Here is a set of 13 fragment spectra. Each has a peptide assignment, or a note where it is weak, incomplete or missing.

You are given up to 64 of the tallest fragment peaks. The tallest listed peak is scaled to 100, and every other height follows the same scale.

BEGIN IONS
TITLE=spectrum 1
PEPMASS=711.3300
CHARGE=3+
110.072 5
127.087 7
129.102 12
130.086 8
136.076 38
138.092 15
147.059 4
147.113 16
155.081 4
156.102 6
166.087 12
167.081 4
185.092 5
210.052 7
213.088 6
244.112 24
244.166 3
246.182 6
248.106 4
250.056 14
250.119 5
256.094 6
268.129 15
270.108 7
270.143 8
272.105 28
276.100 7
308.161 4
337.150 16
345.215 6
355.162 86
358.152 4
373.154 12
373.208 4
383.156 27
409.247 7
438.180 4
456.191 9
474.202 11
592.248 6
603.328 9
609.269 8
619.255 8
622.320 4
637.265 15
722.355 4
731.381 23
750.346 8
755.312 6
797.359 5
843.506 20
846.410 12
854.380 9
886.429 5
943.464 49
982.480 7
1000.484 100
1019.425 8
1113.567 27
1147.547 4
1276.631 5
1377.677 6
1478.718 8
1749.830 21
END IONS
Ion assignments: 110.072 imm(H), 127.087 int GP-CO, 129.102 y1-H2O, 130.086 y1-NH3, 136.076 imm(Y), 147.113 y1, 155.081 int GP, 185.092 int PD-CO, 213.088 int PD, 244.112 int PC[+71.0371]-CO, 246.182 y2, 248.106 int C[+71.0371]T-CO, 270.108 int GPD, 272.105 int PC[+71.0371], 276.100 int C[+71.0371]T, 355.162 a4, 358.152 int GHY, 373.154 int PC[+71.0371]T, 383.156 b4, 409.247 y3, 474.202 int PC[+71.0371]TT, 603.328 y5, 637.265 int PC[+71.0371]TTY, 731.381 y7, 750.346 int PC[+71.0371]TTYI, 755.312 b7, 846.410 y8, 943.464 y9, 982.480 y10-H2O, 1000.484 y10, 1019.425 b9, 1113.567 y11, 1276.631 y12, 1377.677 y13, 1478.718 y14, 1749.830 y16
Candidate: VD[-18.0106]GEPC[+71.0371]TTYIGPDGAGHYVK (very low, 25%); else VDGE[-18.0106]PC[+71.0371]TTYIGPDGAGHYVK (very low, 15%); else other (low, 60%)

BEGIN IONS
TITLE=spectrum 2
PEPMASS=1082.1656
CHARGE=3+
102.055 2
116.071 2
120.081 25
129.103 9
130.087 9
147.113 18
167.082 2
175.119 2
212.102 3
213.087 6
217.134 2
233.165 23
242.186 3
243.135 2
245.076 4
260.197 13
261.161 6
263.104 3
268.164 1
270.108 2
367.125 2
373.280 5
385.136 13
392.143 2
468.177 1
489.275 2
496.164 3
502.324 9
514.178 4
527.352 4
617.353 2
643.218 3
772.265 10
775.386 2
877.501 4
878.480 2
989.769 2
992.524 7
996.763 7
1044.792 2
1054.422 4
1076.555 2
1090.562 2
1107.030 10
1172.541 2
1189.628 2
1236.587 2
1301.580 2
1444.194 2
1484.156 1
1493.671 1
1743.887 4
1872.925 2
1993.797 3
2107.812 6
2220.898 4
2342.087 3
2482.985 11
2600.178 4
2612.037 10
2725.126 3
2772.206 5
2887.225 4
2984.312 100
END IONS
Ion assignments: 102.055 imm(E), 120.081 imm(F), 129.103 y1-H2O, 130.087 y1-NH3, 147.113 y1, 212.102 int PN, 213.087 int PN[Deamidated], 233.165 a2, 242.186 y2-H2O, 243.135 int EL, 245.076 int DE, 260.197 y2, 261.161 b2, 263.104 int FD, 270.108 int PN[Deamidated]G, 373.280 y3, 385.136 int PN[Deamidated]GD, 392.143 int FDE, 502.324 y4, 514.178 int PN[Deamidated]GDE, 617.353 y5, 643.218 int PN[Deamidated]GDEE, 877.501 y7, 992.524 y8, 1107.030 y18++, 1484.156 b25-H2O++, 1743.887 y14, 1872.925 y15, 2342.087 y19, 2600.178 y21, 2725.126 b23-H2O, 2772.206 y23, 2887.225 y24, 2984.312 y25
Candidate: IFPN[Deamidated]GDEEEPNEEGLRFYDDLFDELLK (low, 40%); else other (low, 60%)

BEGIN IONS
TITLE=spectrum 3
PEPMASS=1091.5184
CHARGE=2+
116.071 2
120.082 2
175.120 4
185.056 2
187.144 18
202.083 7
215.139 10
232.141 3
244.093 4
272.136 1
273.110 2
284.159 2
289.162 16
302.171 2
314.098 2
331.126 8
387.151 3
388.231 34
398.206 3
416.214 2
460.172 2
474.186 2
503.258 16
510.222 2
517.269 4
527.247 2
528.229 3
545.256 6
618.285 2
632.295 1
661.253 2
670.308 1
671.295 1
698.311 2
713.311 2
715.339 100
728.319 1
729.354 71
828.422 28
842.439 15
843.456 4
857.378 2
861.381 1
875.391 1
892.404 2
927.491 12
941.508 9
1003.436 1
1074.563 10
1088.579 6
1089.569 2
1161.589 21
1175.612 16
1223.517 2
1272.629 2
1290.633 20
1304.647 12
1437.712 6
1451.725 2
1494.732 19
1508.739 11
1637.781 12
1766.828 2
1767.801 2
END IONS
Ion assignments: 120.082 imm(F), 175.120 y1, 187.144 a2, 202.083 int SN, 215.139 b2, 232.141 y2, 244.093 int NE, 272.136 y3-NH3, 273.110 int EE[Methyl], 284.159 b3-H2O, 289.162 y3, 302.171 b3, 331.126 int SNE, 387.151 int NEE[Methyl], 388.231 y4, 398.206 b4-H2O, 416.214 b4, 474.186 int SNEE[Methyl], 503.258 y5, 527.247 b5-H2O, 528.229 b5-NH3, 545.256 b5, 618.285 y6, 670.308 b6-H2O, 671.295 b6-NH3, 698.311 y7-NH3, 715.339 y7, 828.422 y8, 892.404 b8, 927.491 y9, 1003.436 b9-H2O, 1074.563 y10, 1161.589 y11, 1272.629 y12-H2O, 1290.633 y12, 1437.712 y13, 1494.732 y14, 1637.781 y15, 1766.828 y16
Candidate: TLSNEE[Methyl]GFESFVIPDDVGGR (high, 90%)
Monoisotopic mass: 2181.0226 Da
Cleavages seen: 18 of 19

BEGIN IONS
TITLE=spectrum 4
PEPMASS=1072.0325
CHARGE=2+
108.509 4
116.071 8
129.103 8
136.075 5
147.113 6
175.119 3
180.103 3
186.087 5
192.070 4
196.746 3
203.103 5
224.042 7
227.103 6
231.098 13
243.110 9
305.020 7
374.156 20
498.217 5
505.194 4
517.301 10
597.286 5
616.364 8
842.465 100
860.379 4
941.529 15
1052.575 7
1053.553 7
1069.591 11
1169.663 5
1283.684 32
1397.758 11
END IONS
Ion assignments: 129.103 y1-H2O, 147.113 y1, 203.103 a2, 227.103 int PE, 231.098 b2, 243.110 int NQ, 374.156 b3, 498.217 int PEVGD, 505.194 b4, 517.301 y5, 597.286 int PEVGDV, 616.364 y6, 842.465 y8, 860.379 b7, 941.529 y9, 1052.575 y10-NH3, 1069.591 y10, 1283.684 y12
Candidate: TEE[Methyl]MNQIDVQVPEVGDVVK (high, 85%); else TE[Methyl]EMNQIDVQVPEVGDVVK (very low, 5%)
Monoisotopic mass: 2142.0514 Da
Cleavages seen: 10 of 18

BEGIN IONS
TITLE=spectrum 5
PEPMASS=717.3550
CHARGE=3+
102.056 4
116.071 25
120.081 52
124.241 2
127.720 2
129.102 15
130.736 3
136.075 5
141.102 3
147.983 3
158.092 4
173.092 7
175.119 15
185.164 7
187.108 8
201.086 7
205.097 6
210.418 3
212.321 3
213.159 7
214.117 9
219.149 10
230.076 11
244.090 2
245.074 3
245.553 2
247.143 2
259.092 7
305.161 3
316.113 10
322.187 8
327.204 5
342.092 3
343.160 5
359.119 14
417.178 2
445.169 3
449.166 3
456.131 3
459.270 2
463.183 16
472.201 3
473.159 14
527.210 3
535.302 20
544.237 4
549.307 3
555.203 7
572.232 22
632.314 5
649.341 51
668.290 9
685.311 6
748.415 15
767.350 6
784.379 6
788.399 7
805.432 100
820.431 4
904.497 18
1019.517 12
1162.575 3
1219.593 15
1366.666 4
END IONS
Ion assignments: 102.056 imm(E), 120.081 imm(F), 158.092 y1-NH3, 173.092 int GE[Methyl]-CO, 175.119 y1, 185.164 int VL-CO, 201.086 int GE[Methyl], 205.097 int FG, 213.159 int VL, 214.117 int NV, 219.149 int VF-CO, 230.076 b2, 244.090 int EN, 245.074 int DE, 247.143 int VF, 259.092 int E[Methyl]D, 305.161 y2-NH3, 316.113 int GE[Methyl]D, 322.187 y2, 327.204 int NVL, 342.092 b3-NH3, 343.160 int ENV, 359.119 b3, 445.169 a4, 456.131 b4-NH3, 463.183 int FGE[Methyl]D, 473.159 b4, 535.302 y5, 544.237 a5, 555.203 b5-NH3, 572.232 b5, 632.314 y6-NH3, 649.341 y6, 668.290 b6-NH3, 685.311 b6, 748.415 y7, 767.350 b7-NH3, 784.379 b7, 788.399 y8-NH3, 805.432 y8, 904.497 y9, 1019.517 y10, 1162.575 y11, 1219.593 y12, 1366.666 y13
Candidate: NDENVLVFGE[Methyl]DVGVNGGVFR (high, 85%); else other (very low, 15%)
Monoisotopic mass: 2149.0440 Da
Cleavages seen: 16 of 19

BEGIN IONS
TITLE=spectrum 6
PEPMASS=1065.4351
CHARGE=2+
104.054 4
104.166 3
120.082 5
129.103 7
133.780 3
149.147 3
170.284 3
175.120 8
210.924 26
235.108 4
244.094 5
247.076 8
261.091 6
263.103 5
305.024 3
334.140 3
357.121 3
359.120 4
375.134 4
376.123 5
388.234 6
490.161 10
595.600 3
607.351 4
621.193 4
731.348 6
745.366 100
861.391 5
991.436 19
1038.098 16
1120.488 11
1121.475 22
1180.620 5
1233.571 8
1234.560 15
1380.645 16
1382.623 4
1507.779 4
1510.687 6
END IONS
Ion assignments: 104.054 imm(M), 120.082 imm(F), 175.120 y1, 244.094 int EN, 247.076 b2, 261.091 int ME, 359.120 int DEN, 375.134 int ENM, 376.123 b3, 490.161 b4, 621.193 b5, 745.366 y6, 991.436 y8, 1120.488 y9, 1233.571 y10, 1380.645 y11
Candidate: MDENMEFLEMDPE[Methyl]MAQR (low, 50%); else other (low, 50%)

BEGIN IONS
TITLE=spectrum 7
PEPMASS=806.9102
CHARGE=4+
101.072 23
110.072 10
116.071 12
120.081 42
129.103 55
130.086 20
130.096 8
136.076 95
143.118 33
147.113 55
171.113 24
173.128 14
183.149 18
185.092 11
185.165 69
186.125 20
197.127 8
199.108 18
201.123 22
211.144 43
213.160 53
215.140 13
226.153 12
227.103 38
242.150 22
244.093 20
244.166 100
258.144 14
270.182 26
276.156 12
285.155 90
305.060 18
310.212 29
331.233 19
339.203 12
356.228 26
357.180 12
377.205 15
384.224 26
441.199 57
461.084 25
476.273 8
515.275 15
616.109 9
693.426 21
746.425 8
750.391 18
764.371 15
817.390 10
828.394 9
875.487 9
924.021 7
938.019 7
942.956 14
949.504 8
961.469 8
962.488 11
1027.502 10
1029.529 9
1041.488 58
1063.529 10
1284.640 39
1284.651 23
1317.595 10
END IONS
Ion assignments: none
Candidate: no peptide assigned

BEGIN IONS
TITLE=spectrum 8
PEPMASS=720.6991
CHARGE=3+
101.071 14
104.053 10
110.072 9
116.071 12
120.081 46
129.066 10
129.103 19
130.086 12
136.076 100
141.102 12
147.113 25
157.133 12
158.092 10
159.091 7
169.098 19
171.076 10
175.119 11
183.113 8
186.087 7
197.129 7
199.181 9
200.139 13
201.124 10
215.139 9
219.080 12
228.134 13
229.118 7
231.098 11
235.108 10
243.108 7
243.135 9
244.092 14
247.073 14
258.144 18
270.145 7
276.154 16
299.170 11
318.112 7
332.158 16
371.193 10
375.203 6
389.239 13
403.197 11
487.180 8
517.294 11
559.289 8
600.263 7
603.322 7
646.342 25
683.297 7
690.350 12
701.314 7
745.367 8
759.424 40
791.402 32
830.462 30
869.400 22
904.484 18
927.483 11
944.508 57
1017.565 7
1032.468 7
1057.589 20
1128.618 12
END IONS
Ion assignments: none
Candidate: no peptide assigned

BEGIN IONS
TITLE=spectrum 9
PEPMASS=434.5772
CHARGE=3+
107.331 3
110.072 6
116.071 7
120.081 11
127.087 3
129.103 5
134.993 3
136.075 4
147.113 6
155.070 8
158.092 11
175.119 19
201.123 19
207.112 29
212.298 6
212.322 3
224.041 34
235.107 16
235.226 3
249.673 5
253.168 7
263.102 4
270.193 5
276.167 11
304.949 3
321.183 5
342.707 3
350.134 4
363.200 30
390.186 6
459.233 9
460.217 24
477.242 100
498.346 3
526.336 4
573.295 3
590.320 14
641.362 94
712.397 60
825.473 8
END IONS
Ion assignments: 127.087 b2-NH3++, 158.092 y1-NH3, 175.119 y1, 253.168 b2-NH3, 270.193 b2, 276.167 y2, 321.183 b5++, 363.200 y3, 459.233 y4-H2O, 460.217 y4-NH3, 477.242 y4, 526.336 b4, 573.295 y5-NH3, 590.320 y5, 641.362 b5, 712.397 b6, 825.473 b7
Candidate: LRIE[Methyl]DALNSTR (high, 85%); else other (very low, 15%)
Monoisotopic mass: 1300.7099 Da
Cleavages seen: 8 of 10

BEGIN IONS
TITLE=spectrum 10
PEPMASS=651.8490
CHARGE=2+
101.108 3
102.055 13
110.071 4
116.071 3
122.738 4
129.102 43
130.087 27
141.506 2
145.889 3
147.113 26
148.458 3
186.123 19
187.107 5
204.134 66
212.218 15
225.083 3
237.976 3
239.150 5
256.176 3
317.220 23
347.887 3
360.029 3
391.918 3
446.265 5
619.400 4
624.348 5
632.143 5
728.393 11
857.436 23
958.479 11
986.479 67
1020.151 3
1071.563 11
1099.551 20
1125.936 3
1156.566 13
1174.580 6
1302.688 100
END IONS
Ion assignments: none
Candidate: none found

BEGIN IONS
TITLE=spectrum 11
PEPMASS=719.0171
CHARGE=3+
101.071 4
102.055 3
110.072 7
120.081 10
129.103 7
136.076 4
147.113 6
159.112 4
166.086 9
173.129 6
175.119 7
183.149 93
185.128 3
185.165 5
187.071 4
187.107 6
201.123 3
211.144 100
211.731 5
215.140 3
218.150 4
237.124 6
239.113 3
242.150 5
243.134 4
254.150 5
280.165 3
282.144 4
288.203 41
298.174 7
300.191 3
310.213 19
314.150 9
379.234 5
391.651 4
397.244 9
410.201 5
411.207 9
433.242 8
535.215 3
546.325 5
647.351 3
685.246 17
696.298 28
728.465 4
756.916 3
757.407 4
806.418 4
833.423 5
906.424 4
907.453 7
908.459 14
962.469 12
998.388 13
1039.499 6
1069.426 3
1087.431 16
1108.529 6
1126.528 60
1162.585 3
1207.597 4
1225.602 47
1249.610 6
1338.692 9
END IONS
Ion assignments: none
Candidate: no reliable match

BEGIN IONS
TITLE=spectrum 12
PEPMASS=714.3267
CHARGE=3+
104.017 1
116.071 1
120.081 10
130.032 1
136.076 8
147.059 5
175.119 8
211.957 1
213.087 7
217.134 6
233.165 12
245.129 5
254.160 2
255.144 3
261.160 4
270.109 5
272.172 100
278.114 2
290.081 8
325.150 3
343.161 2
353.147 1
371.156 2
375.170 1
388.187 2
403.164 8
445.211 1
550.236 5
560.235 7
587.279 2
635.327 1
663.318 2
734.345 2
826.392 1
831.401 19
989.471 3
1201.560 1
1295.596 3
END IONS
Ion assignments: 120.081 imm(F), 136.076 imm(Y), 175.119 y1, 213.087 int PD, 217.134 int PF-CO, 233.165 a2, 245.129 int PF, 254.160 y2-H2O, 255.144 y2-NH3, 261.160 b2, 270.109 int PDG, 272.172 y2, 278.114 int YN, 290.081 int C[+71.0371]D, 371.156 int PDGT, 375.170 int YNP, 388.187 int PFE[+14.0157], 403.164 int IC[+71.0371]D, 445.211 int PFE[+14.0157]G, 550.236 b4, 560.235 int PFE[+14.0157]GD, 587.279 y5, 635.327 a5, 663.318 b5, 734.345 y6, 831.401 y7, 989.471 y9, 1201.560 y11
Candidate: FIC[+71.0371]DIYNPDGTPFE[+14.0157]GDPR (very low, 25%); else FIC[+71.0371]DIYNPDGTPFEGD[+14.0157]PR (very low, 10%); else other (moderate, 65%)

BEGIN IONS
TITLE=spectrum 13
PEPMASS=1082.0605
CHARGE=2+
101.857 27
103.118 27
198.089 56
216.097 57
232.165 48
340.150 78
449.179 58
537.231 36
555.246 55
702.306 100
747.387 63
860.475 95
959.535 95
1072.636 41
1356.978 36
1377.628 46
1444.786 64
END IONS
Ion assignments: none
Candidate: unknown

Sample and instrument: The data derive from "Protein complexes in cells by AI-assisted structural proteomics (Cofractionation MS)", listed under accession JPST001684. organism=Bacillus subtilis subsp. subtilis str. 168. Digestion of the proteins employed trypsin. The experiment used Q Exactive as its mass spectrometer.